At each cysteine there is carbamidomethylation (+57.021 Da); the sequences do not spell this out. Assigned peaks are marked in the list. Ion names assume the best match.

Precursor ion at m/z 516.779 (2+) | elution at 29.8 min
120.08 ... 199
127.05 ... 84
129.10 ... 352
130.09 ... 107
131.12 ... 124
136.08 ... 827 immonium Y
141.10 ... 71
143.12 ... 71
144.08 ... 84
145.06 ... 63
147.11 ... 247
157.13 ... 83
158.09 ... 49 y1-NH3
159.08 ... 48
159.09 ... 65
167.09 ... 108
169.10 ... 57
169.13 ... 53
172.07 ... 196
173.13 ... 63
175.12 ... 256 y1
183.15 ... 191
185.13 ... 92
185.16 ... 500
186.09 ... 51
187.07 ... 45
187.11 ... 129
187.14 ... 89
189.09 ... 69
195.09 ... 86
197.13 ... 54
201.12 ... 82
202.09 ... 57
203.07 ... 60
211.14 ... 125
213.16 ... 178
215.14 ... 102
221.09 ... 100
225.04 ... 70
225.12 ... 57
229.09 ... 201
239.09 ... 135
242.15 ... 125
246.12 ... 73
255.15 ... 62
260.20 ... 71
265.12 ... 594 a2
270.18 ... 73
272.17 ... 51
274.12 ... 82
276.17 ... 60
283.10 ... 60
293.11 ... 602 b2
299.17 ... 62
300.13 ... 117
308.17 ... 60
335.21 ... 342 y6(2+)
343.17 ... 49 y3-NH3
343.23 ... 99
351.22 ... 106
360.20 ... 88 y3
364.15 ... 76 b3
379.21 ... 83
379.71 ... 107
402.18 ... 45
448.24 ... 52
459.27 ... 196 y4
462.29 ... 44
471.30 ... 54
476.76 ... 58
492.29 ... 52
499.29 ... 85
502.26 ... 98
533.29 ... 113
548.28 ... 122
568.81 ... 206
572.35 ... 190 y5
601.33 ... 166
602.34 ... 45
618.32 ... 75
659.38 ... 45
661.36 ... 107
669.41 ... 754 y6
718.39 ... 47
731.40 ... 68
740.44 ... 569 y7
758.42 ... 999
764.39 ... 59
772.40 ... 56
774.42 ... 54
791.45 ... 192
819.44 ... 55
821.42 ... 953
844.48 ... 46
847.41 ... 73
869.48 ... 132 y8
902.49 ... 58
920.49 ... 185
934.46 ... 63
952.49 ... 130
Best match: YEAPIVNAR
How sure: 50%
Other candidates: YEAPLVNAR (50%)

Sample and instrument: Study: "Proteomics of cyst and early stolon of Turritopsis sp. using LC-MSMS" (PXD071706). Experimental condition: organism: Turritopsis sp; material: cyst; treatment: mechanical injury. Enzyme: trypsin. Acquisition details: instrument LTQ Orbitrap, fragmentation HCD.